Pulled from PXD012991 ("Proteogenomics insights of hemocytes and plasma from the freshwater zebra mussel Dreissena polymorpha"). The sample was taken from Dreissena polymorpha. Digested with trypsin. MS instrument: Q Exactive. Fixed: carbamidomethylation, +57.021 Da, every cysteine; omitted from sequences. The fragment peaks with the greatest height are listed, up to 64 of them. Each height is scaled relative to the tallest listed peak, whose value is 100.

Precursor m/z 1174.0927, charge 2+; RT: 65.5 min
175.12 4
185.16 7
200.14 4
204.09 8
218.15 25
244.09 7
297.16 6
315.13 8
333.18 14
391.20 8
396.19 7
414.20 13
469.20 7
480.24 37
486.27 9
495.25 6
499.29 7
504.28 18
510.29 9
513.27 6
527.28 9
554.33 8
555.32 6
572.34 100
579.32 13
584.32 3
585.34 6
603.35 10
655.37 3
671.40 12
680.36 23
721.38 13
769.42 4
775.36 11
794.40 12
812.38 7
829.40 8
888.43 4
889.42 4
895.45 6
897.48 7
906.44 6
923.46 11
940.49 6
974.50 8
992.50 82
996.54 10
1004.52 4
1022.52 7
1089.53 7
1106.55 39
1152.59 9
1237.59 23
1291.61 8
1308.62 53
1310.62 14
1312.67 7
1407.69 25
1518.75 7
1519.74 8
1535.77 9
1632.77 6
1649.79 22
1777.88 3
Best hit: no confident match
Measured neutral mass: 2346.171 Da